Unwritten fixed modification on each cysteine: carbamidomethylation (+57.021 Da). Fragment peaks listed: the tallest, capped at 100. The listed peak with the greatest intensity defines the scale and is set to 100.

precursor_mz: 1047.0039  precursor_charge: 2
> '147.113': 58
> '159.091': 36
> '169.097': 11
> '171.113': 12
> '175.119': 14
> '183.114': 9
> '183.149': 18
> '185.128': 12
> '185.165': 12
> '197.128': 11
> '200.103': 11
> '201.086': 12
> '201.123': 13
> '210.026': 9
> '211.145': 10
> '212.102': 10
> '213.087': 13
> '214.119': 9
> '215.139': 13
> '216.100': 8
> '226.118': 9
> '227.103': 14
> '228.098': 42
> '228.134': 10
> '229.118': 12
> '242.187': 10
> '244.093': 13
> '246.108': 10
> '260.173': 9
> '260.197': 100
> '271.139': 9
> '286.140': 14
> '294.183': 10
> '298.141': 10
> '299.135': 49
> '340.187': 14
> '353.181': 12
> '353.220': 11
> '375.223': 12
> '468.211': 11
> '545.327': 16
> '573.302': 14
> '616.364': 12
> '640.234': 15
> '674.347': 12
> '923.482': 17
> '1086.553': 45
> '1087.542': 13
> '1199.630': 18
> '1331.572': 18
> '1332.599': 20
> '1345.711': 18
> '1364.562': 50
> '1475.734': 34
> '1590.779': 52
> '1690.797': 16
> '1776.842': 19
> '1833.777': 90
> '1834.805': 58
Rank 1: SGTAWDEFIYGDLAGLDLK plus a sodium ion in place of a proton (+21.982 Da), site not determined - 90%
Taxon: Phaeocystis antarctica
Ions assigned: 147.113 is y1, 260.197 is y2, 375.223 is y3, 545.327 is y5, 616.364 is y6, 923.482 is y9, 1086.553 is y10, 1199.630 is y11, 1475.734 is y13, 1590.779 is y14, 1776.842 is y15, 246.108 is b3, 1364.562 is b12, 1833.777 is b17, 242.187 is y2-H2O, 228.098 is b3-H2O, 299.135 is b4-H2O, 171.113 is internal GL, 185.128 is internal LA, 201.123 is internal LD-CO, 229.118 is internal LD, 286.140 is internal GLD, 159.091 is W immonium

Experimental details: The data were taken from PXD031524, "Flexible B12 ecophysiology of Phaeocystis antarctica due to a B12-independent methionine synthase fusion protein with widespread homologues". The sample is from Phaeocystis antarctica. The protease here was trypsin. The mass spectrometer was Q Exactive.